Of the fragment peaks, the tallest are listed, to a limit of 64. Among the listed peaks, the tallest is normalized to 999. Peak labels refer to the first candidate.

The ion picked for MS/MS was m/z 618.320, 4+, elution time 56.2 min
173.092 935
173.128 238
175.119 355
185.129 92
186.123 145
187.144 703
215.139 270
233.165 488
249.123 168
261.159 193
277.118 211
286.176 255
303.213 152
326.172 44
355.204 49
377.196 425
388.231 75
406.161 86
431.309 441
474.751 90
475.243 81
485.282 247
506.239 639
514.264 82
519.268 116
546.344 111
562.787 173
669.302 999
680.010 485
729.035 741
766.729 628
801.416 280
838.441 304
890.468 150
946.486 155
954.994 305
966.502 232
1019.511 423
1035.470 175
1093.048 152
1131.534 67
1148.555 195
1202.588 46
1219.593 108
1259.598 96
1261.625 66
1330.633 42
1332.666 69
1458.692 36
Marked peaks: y2 (303.213); y3 (431.309); y5^2+ (355.204); y6 (838.441); y7 (966.502); y8^2+ (519.268); y12^3+ (475.243); y15^2+ (890.468); y16^2+ (954.994); y17^2+ (1019.511); y17^3+ (680.010); y18^2+ (1093.048); y18^3+ (729.035); y19^3+ (766.729); b2 (173.092); b3 (286.176); y7-H2O^2+ (474.751); y16-NH3^2+ (946.486); int(AL) (185.129); int(LF-CO) (233.165); int(FE-CO) (249.123); int(LF) (261.159); int(FE) (277.118); int(FEE) (406.161)
Sequence: TALFEEISRSGELAQEYDKRK
Conf.: very strong
Other possibilities: n/a
Monoisotopic mass: 2469.2500 Da | Explained intensity: 55% | Backbone bonds with an ion: 12 of 20 | Measured neutral mass: 2469.251 Da

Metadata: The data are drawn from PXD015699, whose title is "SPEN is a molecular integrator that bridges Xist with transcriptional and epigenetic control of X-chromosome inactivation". This sample is of Mus musculus origin. Digestion enzyme: trypsin. Instrument: Q Exactive HF-X; fragmentation: HCD.